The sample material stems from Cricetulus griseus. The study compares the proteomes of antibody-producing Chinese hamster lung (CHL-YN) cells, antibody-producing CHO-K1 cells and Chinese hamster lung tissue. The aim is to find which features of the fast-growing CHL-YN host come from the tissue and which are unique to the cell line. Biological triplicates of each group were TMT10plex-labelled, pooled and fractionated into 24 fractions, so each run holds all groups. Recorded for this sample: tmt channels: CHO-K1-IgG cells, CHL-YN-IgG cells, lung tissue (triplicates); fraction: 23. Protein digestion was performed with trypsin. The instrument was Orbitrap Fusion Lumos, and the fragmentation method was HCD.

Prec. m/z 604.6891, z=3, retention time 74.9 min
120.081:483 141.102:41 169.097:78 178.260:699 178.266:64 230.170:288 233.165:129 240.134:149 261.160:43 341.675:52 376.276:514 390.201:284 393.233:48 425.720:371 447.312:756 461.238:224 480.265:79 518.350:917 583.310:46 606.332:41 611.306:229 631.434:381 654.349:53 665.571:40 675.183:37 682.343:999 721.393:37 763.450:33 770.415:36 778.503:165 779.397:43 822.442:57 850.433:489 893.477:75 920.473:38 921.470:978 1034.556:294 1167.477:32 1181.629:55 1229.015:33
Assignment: [TMT6plex]-YSMAPAALFLAAK[TMT6plex]
Probability: 99%
Runners-up: -
Chemical formula: C80[13C]8H140N16[15N]2O20S; Error: +1.9 ppm; Explained intensity: 79%; Backbone bonds with an ion: 12 of 12; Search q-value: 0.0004; Source protein: Cyclin-T1 (Ccnt1, G3ILA5); Order taken from the database: none
Fragment ions: 376.276 [y1], 447.312 [y2], 518.350 [y3], 631.434 [y4], 778.503 [y5], 393.233 [b1], 480.265 [b2], 611.306 [b3], 682.343 [b4], 779.397 [b5], 850.433 [b6], 921.470 [b7], 1034.556 [b8], 1181.629 [b9], 583.310 [a3], 654.349 [a4], 822.442 [a6], 893.477 [a7], 141.102 [int AP-CO], 169.097 [int AP], 233.165 [int LF-CO], 240.134 [int APA], 261.160 [int LF], 120.081 [imm(F)], 230.170 [whole tag]